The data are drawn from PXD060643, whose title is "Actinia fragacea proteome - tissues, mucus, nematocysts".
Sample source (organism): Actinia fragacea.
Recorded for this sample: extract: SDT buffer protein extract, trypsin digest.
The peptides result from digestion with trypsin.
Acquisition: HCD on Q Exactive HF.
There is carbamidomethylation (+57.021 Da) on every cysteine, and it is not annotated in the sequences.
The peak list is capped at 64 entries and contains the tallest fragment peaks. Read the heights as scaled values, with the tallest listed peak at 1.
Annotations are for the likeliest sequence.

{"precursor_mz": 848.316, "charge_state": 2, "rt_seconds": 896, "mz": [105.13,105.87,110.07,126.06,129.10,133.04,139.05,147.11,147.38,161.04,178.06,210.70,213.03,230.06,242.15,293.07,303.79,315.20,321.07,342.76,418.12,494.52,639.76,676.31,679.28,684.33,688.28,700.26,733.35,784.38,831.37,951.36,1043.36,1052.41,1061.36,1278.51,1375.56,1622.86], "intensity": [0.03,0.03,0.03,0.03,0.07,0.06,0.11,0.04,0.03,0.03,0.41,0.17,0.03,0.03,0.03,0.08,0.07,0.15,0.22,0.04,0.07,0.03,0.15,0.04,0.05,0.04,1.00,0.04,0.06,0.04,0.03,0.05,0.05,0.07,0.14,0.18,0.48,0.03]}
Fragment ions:
y1-H2O 129.10
a1 133.04
y1 147.11
a2 293.07
y3 315.20
b2 321.07
b3 418.12
y11++ 639.76
y6 676.31
y12-H2O++ 679.28
y12++ 688.28
internal PPETCD 700.26
y8 951.36
y9 1052.41
y11 1278.51
y12 1375.56
Sequence: CCPPETCDCSNPAK, probability 0.99
Modified residues: only the fixed ones; Elemental formula: C64H102N20O26S4; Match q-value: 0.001; Protein: Neurogenic locus notch homolog protein 1-like (LOC116300379, A0A6P8IF13); Location: 362-375; Order taken from the database: P4-E5, C7-D8, C9-N11, P12-A13